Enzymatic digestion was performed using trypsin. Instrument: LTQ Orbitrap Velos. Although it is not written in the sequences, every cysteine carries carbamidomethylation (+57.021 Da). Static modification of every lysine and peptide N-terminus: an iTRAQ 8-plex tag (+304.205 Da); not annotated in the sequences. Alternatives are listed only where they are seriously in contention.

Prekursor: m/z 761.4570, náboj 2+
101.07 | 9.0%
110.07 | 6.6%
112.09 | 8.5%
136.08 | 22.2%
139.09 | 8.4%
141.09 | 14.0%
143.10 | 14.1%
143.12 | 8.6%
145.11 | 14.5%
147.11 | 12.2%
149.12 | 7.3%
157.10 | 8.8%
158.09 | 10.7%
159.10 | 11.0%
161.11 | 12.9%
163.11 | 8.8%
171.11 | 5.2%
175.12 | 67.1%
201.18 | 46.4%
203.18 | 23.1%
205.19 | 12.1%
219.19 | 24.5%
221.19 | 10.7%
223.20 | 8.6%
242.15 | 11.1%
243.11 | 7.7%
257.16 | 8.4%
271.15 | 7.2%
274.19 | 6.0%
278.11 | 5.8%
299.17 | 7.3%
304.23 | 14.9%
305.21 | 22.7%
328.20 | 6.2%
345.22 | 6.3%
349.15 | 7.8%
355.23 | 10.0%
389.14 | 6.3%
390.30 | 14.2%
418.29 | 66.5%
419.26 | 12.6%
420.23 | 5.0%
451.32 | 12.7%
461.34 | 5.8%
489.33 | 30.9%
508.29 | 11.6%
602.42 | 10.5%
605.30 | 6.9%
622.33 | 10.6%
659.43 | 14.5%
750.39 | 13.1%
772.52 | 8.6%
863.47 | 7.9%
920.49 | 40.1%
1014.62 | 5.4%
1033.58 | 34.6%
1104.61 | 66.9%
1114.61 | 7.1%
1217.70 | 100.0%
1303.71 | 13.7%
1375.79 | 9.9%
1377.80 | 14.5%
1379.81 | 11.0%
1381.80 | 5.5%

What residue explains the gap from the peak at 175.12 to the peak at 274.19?
The step is 99.07; valine (V) has residue mass 99.07 and matches it.

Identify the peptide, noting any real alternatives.
LALGLQNYAVR (confidence 0.99)

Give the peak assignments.
mz,ion
175.12,y1
274.19,y2
345.22,y3
508.29,y4
622.33,y5
750.39,y6
863.47,y7
920.49,y8
1033.58,y9
1104.61,y10
418.29,b1
489.33,b2
602.42,b3
659.43,b4
772.52,b5
1014.62,b7
158.09,y1-NH3
257.16,y2-NH3
328.20,y3-NH3
605.30,y5-NH3
390.30,a1
461.34,a2
171.11,LG internal
242.15,LQ internal
243.11,QN internal
278.11,NY internal
299.17,GLQ internal
349.15,NYA internal
355.23,ALGL internal
101.07,imm Q
112.09,imm R-NH3
136.08,imm Y
305.21,tag ion

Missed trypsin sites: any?
Zero.

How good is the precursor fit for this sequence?
Computed m/z 761.4564, giving +0.8 ppm error.

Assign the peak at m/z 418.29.
m/z 418.29 corresponds to b1, i.e. the first residue (L), charge 1+.

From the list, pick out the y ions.
y1, y2, y3, y4, y5, y6, y7, y8, y9 and y10.